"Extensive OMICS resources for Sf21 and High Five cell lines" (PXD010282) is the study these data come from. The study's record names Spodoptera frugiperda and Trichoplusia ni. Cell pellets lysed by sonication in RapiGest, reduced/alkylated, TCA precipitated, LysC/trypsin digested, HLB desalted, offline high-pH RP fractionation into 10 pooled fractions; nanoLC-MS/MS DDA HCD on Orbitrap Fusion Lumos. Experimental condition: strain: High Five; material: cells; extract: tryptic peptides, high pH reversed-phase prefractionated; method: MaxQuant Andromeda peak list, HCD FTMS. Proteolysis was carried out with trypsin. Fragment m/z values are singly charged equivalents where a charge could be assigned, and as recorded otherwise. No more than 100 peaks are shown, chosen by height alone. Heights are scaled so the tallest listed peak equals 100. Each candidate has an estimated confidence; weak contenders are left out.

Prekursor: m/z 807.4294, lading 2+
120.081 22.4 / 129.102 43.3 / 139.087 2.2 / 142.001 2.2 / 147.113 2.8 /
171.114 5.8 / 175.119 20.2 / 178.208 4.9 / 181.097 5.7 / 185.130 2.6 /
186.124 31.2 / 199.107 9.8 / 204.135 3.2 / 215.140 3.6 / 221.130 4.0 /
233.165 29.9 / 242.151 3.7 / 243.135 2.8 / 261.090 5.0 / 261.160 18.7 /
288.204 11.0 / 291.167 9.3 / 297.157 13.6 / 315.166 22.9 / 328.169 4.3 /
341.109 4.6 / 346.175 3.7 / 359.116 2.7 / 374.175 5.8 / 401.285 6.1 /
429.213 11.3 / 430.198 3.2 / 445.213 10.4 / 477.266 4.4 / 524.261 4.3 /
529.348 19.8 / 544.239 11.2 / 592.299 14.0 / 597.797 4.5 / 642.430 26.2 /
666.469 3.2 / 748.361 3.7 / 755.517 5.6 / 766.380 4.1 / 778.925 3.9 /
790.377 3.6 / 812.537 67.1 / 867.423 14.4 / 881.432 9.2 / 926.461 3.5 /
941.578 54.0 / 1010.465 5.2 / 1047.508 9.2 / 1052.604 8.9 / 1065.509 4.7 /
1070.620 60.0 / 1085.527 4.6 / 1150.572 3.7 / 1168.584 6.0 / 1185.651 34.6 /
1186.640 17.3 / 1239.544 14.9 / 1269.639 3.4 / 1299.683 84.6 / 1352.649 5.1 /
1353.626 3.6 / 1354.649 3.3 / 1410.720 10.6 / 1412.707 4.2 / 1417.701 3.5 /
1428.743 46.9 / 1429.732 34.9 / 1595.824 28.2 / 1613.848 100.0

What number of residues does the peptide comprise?
14 residues.

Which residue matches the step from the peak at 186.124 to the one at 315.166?
Observed 129.042, residue mass 129.043, matched to glutamate (E).

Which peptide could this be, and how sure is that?
GKENDEEGLLQILR
Match confidence: very high, 99%

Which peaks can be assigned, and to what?
175.119 y1, 288.204 y2, 401.285 y3, 529.348 y4, 642.430 y5, 755.517 y6, 812.537 y7, 941.578 y8, 1070.620 y9, 1185.651 y10, 1299.683 y11, 1428.743 y12, 778.925 y13++, 186.124 b2, 315.166 b3, 429.213 b4, 544.239 b5, 1085.527 b10, 1052.604 y9-H2O, 1410.720 y12-H2O, 297.157 b3-H2O, 1613.848 parent, 171.114 internal-GL, 242.151 internal-LQ

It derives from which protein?
Leucine-rich PPR motif-containing protein, mitochondrial (LOC113497831, A0A7E5VYJ3, Trichoplusia ni), residues 427 to 440.

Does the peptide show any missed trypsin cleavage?
Yes: after K2 (1 in all).